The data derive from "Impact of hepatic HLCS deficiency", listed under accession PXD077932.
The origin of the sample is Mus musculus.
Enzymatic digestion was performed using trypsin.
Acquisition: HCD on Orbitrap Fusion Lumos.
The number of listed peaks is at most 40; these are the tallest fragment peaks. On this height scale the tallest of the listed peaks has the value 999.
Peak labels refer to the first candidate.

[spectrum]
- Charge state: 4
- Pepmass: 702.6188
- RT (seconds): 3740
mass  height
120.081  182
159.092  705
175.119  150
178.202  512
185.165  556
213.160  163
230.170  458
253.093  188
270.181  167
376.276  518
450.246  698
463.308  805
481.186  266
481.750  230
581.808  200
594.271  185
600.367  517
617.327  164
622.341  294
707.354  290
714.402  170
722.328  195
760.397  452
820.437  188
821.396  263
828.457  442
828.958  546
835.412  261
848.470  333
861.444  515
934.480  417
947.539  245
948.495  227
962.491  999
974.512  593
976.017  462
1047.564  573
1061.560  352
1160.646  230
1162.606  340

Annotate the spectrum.
* 376.276 = y1 +K[+229.1629]
* 463.308 = y2 +S
* 600.367 = y3 +H
* 760.397 = y4 +C[+57.0215]
* 861.444 = y5 +T
* 962.491 = y6 +T
* 481.750 = y6++
* 1061.560 = y7 +V
* 1162.606 = y8 +T
* 581.808 = y8++
* 617.327 = y9++ +A
* 213.160 = b2 +IV
* 270.181 = b3 +G
* 821.396 = b8
* 934.480 = b9 +L
* 1047.564 = b10 +L
* 1160.646 = b11 +L
* 185.165 = a2
* 253.093 = internal HD
* 481.186 = internal PMHD
* 594.271 = internal PMHDL
* 707.354 = internal PMHDLL
* 159.092 = imm(W)
* 230.170 = cleaved tag

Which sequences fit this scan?
IVGAPMHDLLLWNNATVTTC[+57.0215]HSK[+229.1629]
Match probability: 0.99

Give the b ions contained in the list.
b2, b3, b8, b9, b10 and b11.